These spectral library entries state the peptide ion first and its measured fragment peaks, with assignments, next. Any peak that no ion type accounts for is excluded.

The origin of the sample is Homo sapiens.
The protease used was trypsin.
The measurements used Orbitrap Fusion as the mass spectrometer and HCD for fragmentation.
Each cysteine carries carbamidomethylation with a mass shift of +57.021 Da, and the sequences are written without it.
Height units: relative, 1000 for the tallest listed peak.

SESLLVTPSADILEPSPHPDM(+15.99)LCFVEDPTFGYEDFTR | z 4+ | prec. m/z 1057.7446
1232.5593 1000 [y10];
887.3899 732 [y7];
1034.4594 410 [y8];
1135.5044 266 [y9];
399.1868 230 [b4-H2O];
616.7823 206 [y10++];
1476.6315 204 [y12];
1347.5864 201 [y11];
830.3676 194 [y6];
530.2833 192 [b5];
512.2722 176 [b5-H2O];
286.1034 170 [b3-H2O];
423.2350 158 [y3];
667.3024 149 [y5];
304.1134 139 [b3];
120.0808 138 [immonium F];
417.1976 127 [b4];
538.2603 122 [y4];
1214.5560 113 [y10-H2O];
629.3515 108 [b6];
314.2075 104 [int. SLL];
217.0812 101 [b2];
730.4017 98 [b7];
502.2887 87 [a5];
597.3271 82 [int. PSADIL];
201.1230 80 [int. SL];
712.3922 79 [b7-H2O];
611.3405 79 [b6-H2O];
171.1133 64 [int. TP-CO];
1134.4977 62 [y29+++];
199.1078 58 [int. TP];
419.2041 51 [int. PSPH];
181.0976 49 [int. TP-H2O];
389.2034 42 [a4];
413.2774 42 [int. SLLV];
175.1189 42 [y1];
1575.6885 41 [y13]
Chance of being right: 0.98

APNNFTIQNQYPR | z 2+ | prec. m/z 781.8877
1019.5262 1000 [y8];
805.3910 605 [y6];
918.4798 504 [y7];
1280.6417 458 [y10];
1166.5895 397 [y9];
1394.6824 337 [y11];
677.3347 272 [y5];
272.1715 213 [y2];
212.1027 101 [int. PN];
746.3762 89 [y12++];
435.2337 83 [y3]
Chance of being right: 0.99

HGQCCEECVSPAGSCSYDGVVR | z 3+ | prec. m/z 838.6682
1267.5712 1000 [y12];
1099.4821 670 [y10];
901.2917 528 [b7];
430.2769 447 [y4];
1061.3250 446 [b8];
1170.5215 384 [y11];
1354.6023 369 [y13];
634.2921 330 [y12++];
772.2524 323 [b6];
955.4329 308 [y8];
795.4001 303 [y7];
1160.3956 295 [b9];
1247.4167 266 [b10];
643.2120 233 [b5];
1042.4500 228 [y9];
1229.4039 221 [b10-H2O];
708.3645 197 [y6];
483.1752 169 [b4];
677.8087 142 [y13++];
133.0431 104 [immonium C(cam)];
451.1500 68 [b7++];
545.3057 67 [y5];
169.0973 66 [int. PA];
1132.4000 61 [a9];
347.1401 57 [int. CVS];
323.1464 52 [b3];
290.0807 52 [int. CE];
419.1201 47 [int. CEE];
274.1875 44 [y2];
313.1502 43 [int. SPAG];
141.1021 43 [int. PA-CO];
1249.5507 42 [y12-H2O];
175.1196 33 [y1];
187.1069 30 [int. VS]
Chance of being right: 0.99